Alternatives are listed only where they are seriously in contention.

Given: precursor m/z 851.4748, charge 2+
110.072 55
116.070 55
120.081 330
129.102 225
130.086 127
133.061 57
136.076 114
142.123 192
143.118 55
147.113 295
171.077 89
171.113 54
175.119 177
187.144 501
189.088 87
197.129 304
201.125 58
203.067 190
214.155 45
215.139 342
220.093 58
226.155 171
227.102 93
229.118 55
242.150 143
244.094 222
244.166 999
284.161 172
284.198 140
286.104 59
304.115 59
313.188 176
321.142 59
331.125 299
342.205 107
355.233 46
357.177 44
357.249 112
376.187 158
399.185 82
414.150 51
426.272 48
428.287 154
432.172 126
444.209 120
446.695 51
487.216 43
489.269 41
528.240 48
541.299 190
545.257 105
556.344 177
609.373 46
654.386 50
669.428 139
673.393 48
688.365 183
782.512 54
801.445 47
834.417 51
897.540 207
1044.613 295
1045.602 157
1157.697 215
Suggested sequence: ITSDQLFDLLQALPK
Chance of being right: 0.99
Modified residues: none
Elemental formula: C78H128N18O24
Calculated monoisotopic mass: 1700.9349 Da
Measured neutral mass: 1700.935 Da
Fragment annotation: 120.081 [imm F]; 129.102 [y1-H2O]; 130.086 [y1-NH3]; 147.113 [y1]; 171.077 [int(TS-H2O)]; 187.144 [a2]; 189.088 [int(TS)]; 197.129 [b2-H2O]; 201.125 [int(DL-CO)]; 203.067 [int(SD)]; 214.155 [int(QL-CO)]; 215.139 [b2]; 226.155 [y2-H2O]; 229.118 [int(DL)]; 242.150 [int(QL)]; 244.094 [int(DQ)]; 244.166 [y2]; 284.161 [b3-H2O]; 286.104 [int(TSD-H2O)]; 304.115 [int(TSD)]; 313.188 [int(LQA)]; 331.125 [int(SDQ)]; 355.233 [int(LLQ)]; 357.177 [int(DQL)]; 357.249 [y3]; 376.187 [int(LFD)]; 399.185 [b4-H2O]; 426.272 [int(LLQA)]; 428.287 [y4]; 432.172 [int(TSDQ)]; 444.209 [int(SDQL)]; 489.269 [int(LFDL)]; 545.257 [b5]; 556.344 [y5]; 669.428 [y6]; 782.512 [y7]; 897.540 [y8]; 1044.613 [y9]; 1157.697 [y10]

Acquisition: Organisms in this study: Spodoptera frugiperda and Trichoplusia ni. Experimental condition: strain: Sf21; material: cells; extract: tryptic peptides, high pH reversed-phase prefractionated; method: MaxQuant Andromeda peak list, HCD FTMS. For digestion, trypsin was used. Processing: isotope clusters collapsed and converted to charge 1; other peaks left as measured.